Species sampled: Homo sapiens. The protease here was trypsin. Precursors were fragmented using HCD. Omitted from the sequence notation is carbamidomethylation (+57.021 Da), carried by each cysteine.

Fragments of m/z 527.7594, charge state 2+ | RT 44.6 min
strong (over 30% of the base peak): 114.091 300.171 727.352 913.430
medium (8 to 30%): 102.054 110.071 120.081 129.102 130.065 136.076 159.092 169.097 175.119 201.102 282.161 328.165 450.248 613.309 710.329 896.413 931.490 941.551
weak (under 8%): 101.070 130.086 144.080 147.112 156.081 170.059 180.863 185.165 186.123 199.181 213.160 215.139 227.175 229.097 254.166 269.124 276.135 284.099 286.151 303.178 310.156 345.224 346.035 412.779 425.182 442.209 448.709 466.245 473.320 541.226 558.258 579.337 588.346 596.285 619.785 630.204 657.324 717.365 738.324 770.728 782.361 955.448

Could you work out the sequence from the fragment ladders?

Neutral precursor mass: 1053.504 Da, from m/z 527.7594 at charge 2+.

y series, C-terminal residue first, counted from water plus a proton (19.018):
y1 175.119: +156.101 = R
y2 303.178: +128.059 = Q
y3 450.248: +147.070 = F
y4 613.309: +163.061 = Y
y5 727.352: +114.043 = N
y6 913.430: +186.078 = W
Delta (MH+ - last y): 141.08 = V with the terminal +42.01

With a proton (1.007) as the starting point, the b ladder from the N-terminus reads:
b 328.165: +327.158 = residues left unassigned
b 442.209: +114.044 = N

The peptide matched here is (ac)-VWNYFQR; its mass is calculated as 1053.503 Da.

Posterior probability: 0.99
Fragment assignments:
101.070  Q immonium
114.091  a_1
120.081  F immonium
136.076  Y immonium
159.092  W immonium
175.119  y_1
276.135  FQ internal
286.151  y_2-17
300.171  a_2
303.178  y_2
310.156  b_2-18
328.165  b_2
425.182  b_3-17
442.209  b_3
448.709  y_6-17^2
450.248  y_3
596.285  y_4-17
613.309  y_4
710.329  y_5-17
727.352  y_5
896.413  y_6-17
913.430  y_6